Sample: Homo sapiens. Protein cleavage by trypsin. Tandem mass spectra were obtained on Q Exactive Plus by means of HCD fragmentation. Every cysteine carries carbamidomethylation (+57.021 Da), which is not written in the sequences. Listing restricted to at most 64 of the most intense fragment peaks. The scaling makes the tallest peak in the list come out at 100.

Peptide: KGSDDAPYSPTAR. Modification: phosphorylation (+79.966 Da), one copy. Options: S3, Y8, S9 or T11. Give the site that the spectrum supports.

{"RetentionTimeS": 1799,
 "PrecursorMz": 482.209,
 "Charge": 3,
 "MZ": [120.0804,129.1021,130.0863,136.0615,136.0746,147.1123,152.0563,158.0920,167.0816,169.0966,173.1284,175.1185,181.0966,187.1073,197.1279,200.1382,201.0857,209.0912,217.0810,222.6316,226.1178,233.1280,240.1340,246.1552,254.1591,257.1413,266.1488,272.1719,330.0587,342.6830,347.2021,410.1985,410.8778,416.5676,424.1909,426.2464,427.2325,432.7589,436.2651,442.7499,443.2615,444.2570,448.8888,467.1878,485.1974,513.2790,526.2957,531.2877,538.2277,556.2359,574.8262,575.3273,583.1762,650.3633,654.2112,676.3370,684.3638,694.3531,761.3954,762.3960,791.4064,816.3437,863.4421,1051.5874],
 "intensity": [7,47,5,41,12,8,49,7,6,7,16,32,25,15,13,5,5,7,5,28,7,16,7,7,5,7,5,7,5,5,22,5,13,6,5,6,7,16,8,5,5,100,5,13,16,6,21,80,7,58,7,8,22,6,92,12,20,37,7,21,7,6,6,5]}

Fits S3, not Y8: b5 at 583.1762, b6 at 654.2112 and y6 at 694.3531. The ion evidence from y5 at 531.2877, b6 at 654.2112 and y6 at 694.3531 matches a modified S3 and not a modification on S9. Checked against y4 at 444.2570, y5 at 531.2877 and b6 at 654.2112: S3 fits, no fit for T11. Localized to S3: KGS[+79.9663]DDAPYSPTAR.

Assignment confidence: 99%
Annotation: Imm-Y = 136.0746 | y1-17 = 158.0920 | b2-17 = 169.0966 | y1 = 175.1185 | y4^2 = 222.6316 | y2 = 246.1552 | y5-18^2 = 257.1413 | y5^2 = 266.1488 | y3 = 347.2021 | y4-18 = 426.2464 | y4-17 = 427.2325 | y4 = 444.2570 | b5-98 = 485.1974 | y5-18 = 513.2790 | y5 = 531.2877 | b6-98 = 556.2359 | b5 = 583.1762 | b6 = 654.2112 | y6-18 = 676.3370 | y6 = 694.3531 | y7 = 791.4064 | b8-98 = 816.3437